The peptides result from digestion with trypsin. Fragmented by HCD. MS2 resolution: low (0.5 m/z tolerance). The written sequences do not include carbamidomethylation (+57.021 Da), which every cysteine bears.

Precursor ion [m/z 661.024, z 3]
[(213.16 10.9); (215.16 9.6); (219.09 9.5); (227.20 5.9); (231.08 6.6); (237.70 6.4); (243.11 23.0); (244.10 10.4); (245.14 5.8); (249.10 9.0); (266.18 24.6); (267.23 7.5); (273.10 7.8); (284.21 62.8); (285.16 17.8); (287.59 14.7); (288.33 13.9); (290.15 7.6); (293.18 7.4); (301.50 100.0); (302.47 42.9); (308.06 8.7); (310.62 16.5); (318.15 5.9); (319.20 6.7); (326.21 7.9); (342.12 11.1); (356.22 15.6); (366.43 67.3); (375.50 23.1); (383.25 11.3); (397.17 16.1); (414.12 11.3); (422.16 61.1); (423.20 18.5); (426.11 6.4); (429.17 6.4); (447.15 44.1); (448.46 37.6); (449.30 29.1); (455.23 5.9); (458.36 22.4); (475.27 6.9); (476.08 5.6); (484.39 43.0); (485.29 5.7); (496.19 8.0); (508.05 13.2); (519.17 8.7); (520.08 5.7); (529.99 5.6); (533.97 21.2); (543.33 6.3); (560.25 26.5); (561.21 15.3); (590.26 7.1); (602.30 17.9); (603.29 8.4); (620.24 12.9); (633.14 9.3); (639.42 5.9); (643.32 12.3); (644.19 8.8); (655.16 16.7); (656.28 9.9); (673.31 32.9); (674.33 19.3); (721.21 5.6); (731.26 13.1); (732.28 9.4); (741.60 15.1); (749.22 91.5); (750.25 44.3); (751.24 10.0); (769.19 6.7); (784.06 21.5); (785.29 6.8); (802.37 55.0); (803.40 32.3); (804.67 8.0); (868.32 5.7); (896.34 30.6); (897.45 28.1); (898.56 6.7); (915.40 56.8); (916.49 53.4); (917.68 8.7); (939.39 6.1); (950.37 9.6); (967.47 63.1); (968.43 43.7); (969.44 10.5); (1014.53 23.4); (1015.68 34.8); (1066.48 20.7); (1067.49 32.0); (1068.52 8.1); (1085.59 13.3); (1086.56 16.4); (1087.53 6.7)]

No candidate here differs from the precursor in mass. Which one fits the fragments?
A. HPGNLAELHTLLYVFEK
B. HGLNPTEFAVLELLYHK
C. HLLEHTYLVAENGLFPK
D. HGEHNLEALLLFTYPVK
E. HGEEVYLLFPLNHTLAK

Option B. Matched ions (b and y): 7 for A, 28 for B, 7 for C, 4 for D and 5 for E.

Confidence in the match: confident, 99%
Marked peaks: 284.21 y2 | 290.15 b3-H2O | 308.06 b3 | 310.62 b6++ | 422.16 b4 | 423.20 b4 M+1 | 429.17 y3-H2O | 447.15 y3 | 448.46 b8++ | 458.36 y7++ | 475.27 b9-H2O++ | 484.39 b9++ | 508.05 y8++ | 519.17 b5 | 533.97 b10++ | 560.25 y4 | 590.26 b11++ | 620.24 b6 | 673.31 y5 | 731.26 b7-H2O | 749.22 b7 | 750.25 b7 M+1 | 802.37 y6 | 803.40 y6 M+1 | 896.34 b8 | 915.40 y7 | 967.47 b9 | 968.43 b9 M+1 | 1014.53 y8 | 1066.48 b10 | 1085.59 y9